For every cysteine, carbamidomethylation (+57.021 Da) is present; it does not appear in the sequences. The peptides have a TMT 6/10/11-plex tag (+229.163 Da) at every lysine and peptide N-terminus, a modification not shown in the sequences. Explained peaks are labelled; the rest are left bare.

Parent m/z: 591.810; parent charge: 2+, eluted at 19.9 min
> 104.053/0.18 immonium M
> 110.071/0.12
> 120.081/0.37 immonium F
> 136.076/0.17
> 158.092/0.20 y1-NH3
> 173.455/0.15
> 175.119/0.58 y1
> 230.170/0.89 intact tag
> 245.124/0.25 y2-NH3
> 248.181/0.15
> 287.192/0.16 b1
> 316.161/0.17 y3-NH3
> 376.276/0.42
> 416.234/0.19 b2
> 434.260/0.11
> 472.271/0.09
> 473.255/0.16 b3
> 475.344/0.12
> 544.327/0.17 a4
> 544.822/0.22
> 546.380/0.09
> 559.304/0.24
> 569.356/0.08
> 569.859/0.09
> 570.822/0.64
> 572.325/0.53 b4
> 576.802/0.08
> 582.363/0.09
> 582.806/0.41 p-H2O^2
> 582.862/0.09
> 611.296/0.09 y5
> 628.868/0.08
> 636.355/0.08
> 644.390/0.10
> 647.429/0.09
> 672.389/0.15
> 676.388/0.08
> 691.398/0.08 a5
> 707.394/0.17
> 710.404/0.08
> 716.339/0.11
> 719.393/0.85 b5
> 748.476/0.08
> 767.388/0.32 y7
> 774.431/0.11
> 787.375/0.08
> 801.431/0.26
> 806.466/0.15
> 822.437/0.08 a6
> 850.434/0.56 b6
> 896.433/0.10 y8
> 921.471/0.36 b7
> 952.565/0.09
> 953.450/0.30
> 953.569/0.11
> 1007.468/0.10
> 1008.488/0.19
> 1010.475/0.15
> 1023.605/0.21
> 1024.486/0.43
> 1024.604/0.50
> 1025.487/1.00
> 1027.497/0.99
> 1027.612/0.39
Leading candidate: GEGVFMASR (secure, 99%)
PTMs: only the fixed ones
Elemental formula: C48[13C]4H84N13[15N]O15S
Bonds covered: 8 of 8
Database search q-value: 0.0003
From protein: Dynein light chain Tctex-type protein 2B (DYNLT2B, Q8WW35)
Protein positions: 102-110
Order taken from the database: none

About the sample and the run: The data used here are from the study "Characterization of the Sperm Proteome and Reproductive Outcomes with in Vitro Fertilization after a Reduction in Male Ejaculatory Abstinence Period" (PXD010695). Species: Homo sapiens. Experimental condition: material: sperm from semen; clinical group: normal. Protease used: trypsin. MS/MS on Orbitrap Fusion, fragmentation by HCD.